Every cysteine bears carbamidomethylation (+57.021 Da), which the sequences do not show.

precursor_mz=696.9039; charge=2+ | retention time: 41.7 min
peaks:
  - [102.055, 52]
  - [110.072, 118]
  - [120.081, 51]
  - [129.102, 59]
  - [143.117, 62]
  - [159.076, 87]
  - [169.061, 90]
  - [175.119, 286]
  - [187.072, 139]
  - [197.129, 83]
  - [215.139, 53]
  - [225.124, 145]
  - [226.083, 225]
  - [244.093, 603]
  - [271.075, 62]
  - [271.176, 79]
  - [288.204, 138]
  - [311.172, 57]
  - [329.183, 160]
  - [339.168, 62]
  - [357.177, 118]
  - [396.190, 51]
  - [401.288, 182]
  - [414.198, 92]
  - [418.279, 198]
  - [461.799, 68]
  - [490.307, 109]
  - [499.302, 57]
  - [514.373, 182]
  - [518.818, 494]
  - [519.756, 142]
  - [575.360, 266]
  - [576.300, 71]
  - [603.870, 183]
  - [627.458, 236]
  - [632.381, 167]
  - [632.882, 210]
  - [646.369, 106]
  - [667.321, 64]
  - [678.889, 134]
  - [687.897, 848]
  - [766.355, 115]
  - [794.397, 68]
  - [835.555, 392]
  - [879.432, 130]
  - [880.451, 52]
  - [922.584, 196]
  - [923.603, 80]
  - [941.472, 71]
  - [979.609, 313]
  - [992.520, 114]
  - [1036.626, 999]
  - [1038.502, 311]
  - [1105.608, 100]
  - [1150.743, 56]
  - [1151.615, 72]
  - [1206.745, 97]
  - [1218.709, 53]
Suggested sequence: [Acetyl]-SGGLGGSHALLLLR
Estimated probability: 0.99
Theoretical neutral mass: 1391.7885 Da | Error: +3.4 ppm | Intensity explained: 81% | Cleavages seen: 12 of 13 | Organism: Homo sapiens
Matched peaks: 1036.626 y10+, 687.897 p-H2O++, 244.093 b3+, 518.818 y10++, 835.555 y7+, 979.609 y9+, 175.119 y1+, 575.360 y11++, 627.458 y5+, 226.083 b3-H2O+, 632.882 y13++ M+1, 418.279 y7++, 922.584 y8+, 603.870 y12++, 401.288 y3+, 514.373 y4+, 632.381 y13++, 329.183 a4+, 187.072 b2+, 288.204 y2+, 879.432 b10+, 357.177 b4+, 110.072 imm H, 766.355 b9+, 992.520 b11+, 490.307 y9++, 1105.608 b12+, 1206.745 y12+, 414.198 b5+, 169.061 b2-H2O+, 159.076 a2+, 271.176 y2-NH3+, 461.799 y8++, 339.168 b4-H2O+, 102.055 a1+, 396.190 b5-H2O+

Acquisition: Taxonomy: Homo sapiens. Protease used: trypsin. Peptides were fragmented with HCD.